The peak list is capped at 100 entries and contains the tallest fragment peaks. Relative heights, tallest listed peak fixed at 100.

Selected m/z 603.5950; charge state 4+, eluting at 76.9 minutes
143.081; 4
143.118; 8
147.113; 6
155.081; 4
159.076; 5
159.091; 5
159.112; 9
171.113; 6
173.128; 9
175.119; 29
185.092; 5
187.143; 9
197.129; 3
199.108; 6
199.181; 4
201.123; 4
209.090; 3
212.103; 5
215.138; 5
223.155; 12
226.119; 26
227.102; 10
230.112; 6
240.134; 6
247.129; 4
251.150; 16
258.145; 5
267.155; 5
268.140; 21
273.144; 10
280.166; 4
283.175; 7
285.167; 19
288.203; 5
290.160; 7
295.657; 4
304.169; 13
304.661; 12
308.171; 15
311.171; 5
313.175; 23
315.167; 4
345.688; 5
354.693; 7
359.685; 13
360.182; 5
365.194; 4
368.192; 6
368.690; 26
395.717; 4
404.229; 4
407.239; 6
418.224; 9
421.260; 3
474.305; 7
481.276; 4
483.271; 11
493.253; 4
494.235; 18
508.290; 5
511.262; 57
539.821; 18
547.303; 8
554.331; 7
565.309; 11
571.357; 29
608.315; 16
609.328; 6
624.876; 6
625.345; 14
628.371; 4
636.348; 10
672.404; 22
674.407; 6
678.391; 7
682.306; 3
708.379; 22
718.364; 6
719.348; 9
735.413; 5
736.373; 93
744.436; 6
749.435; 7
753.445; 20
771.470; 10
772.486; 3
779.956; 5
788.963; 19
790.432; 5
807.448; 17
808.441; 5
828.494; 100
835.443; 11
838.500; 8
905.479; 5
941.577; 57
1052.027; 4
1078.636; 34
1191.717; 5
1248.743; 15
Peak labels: y1 175.119, y2 288.203, y4 474.305, y5 571.357, y6 672.404, y7 771.470, y8 828.494, y9 941.577, y10 1078.636, y10²⁺ 539.821, y11 1191.717, y12 1248.743, y12²⁺ 624.876, y13²⁺ 674.407, y15²⁺ 753.445, y16²⁺ 788.963, y17²⁺ 838.500, y20⁴⁺ 508.290, b2 285.167, b4 511.262, b5 608.315, b5²⁺ 304.661, b6 736.373, b6²⁺ 368.690, b7 835.443, b7²⁺ 418.224, y5-NH3 554.331, y15-H2O²⁺ 744.436, y16-H2O²⁺ 779.956, b2-H2O 267.155, b2-NH3 268.140, b3-NH3 365.194, b4-H2O 493.253, b4-NH3 494.235, b4-H2O²⁺ 247.129, b5-H2O²⁺ 295.657, b6-H2O 718.364, b6-NH3 719.348, b6-H2O²⁺ 359.685, a4 483.271, a6 708.379, a7 807.448, VA-CO internal 143.118, GT internal 159.076, VA internal 171.113, TV-CO internal 173.128, PS internal 185.092, TP internal 199.108, TV internal 201.123, PE-H2O internal 209.090, AGT-H2O internal 212.103, LH-CO internal 223.155, PQ internal 226.119, PE internal 227.102, AGT internal 230.112, GTV-H2O internal 240.134, LH internal 251.150, GTV internal 258.145, GLH internal 308.171, GTVG internal 315.167, VGLH internal 407.239
Likeliest peptide: QRPEPQVAGTVGLHLGVTPSVIR
Chance of being right: 99%
Runners-up: none in contention
Calculated monoisotopic mass: 2410.3445 Da | Mass error: +2.7 ppm | Intensity explained: 79% | Cleavages seen: 19 of 22 | Organism: Equus caballus | Neutral mass: 2410.351 Da | Order taken from the database: Q1-R2, G9-T10, S20-V21

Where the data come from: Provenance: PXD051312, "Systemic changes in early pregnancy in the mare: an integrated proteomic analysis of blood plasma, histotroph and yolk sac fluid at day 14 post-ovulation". Origin (species): Equus caballus. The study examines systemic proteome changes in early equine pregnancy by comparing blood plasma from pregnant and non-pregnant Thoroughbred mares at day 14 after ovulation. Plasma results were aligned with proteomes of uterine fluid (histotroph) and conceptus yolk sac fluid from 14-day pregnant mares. Digestion protease: trypsin. Fragmented by HCD.